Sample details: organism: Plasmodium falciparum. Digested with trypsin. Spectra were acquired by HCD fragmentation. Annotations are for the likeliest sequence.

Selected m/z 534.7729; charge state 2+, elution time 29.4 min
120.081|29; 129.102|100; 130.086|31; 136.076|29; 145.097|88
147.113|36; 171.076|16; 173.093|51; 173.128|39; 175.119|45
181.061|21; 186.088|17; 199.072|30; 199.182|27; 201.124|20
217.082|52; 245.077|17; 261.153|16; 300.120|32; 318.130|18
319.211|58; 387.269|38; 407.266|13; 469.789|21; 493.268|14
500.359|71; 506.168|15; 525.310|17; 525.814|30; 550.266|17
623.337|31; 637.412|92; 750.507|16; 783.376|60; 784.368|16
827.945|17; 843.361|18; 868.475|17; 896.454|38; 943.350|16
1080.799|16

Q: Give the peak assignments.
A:
| m/z | ion |
|---|---|
| 147.113 | y1+ |
| 407.266 | y3+ |
| 623.337 | y5+ |
| 783.376 | y6+ |
| 896.454 | y7+ |
| 173.093 | b2+ |
| 129.102 | y1-H2O+ |
| 130.086 | y1-NH3+ |
| 145.097 | a2+ |
| 120.081 | imm(F) |

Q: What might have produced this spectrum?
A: TALC(cam)ESFIK
Confidence: 99%

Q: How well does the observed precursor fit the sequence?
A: That is an error of -0.8 ppm, since the calculated m/z is 534.7733.

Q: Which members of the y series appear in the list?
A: y1, y3, y5, y6 and y7.